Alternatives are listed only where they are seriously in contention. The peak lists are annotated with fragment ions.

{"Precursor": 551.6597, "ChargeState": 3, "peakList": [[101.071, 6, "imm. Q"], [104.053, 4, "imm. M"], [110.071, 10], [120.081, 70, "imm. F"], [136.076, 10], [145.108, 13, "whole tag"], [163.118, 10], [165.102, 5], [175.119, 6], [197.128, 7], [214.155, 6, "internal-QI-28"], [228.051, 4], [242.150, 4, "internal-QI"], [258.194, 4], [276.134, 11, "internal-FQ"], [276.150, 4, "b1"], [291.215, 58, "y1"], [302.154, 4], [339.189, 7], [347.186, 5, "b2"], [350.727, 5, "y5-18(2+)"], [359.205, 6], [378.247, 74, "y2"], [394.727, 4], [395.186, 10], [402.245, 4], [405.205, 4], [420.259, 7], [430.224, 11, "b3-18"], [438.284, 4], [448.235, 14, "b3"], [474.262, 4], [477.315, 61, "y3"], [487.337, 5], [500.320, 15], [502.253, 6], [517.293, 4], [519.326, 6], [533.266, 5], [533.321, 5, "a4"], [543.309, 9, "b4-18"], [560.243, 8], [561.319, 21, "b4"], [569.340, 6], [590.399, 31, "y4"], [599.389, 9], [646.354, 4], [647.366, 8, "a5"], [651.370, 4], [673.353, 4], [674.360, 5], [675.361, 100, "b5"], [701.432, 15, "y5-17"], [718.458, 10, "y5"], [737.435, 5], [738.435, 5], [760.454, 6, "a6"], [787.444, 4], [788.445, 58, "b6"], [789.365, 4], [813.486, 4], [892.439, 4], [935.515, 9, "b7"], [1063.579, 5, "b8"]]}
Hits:
1. (itraq4)-MATLNLFQIVSK(itraq4): firm
Precursor error: -0.1 ppm
Matched intensity: 74%
From protein: Coiled-coil domain-containing protein 42 (Ccdc42, Q5SV66)
Position in protein: 261-272

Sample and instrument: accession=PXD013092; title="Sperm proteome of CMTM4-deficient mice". The material is from Mus musculus. The sample: material: sperm; itraq mix: Cmtm4 knockout and wild type. Proteins were subjected to digestion with trypsin. The spectra were recorded on Q Exactive.